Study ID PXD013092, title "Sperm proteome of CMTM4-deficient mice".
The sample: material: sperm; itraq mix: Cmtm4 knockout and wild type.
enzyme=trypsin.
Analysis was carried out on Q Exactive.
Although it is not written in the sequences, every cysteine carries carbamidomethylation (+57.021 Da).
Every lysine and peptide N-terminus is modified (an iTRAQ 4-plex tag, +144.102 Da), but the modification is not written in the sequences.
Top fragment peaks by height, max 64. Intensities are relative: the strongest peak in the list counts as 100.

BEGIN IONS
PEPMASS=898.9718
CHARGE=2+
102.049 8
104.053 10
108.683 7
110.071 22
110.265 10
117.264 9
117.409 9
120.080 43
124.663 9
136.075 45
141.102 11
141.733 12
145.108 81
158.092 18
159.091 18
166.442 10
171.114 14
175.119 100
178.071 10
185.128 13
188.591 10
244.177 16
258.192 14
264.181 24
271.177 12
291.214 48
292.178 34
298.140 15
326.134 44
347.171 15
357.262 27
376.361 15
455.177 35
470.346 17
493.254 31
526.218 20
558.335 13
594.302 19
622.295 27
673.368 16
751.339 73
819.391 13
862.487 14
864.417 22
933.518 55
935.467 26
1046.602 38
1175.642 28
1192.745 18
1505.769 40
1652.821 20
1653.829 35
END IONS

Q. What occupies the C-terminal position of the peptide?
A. It is arginine (R).

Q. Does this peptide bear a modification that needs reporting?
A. No, none.

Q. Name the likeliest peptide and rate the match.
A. FSNEEIAMATVTALR (99%)

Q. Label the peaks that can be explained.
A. 175.119 -> y(1), 862.487 -> y(8), 933.518 -> y(9), 1046.602 -> y(10), 1175.642 -> y(11), 1505.769 -> y(14), 292.178 -> b(1), 493.254 -> b(3), 622.295 -> b(4), 751.339 -> b(5), 864.417 -> b(6), 935.467 -> b(7), 158.092 -> y(1)-NH3, 271.177 -> y(2)-NH3, 264.181 -> a(1), 594.302 -> a(4), 185.128 -> int(IA), 104.053 -> imm(M), 120.080 -> imm(F), 145.108 -> intact tag

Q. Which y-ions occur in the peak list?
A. y1, y8, y9, y10, y11 and y14.

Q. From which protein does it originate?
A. Fructose-bisphosphate aldolase A (Aldoa, P05064), residues 244 to 258; number of other genes with the same peptide: 1.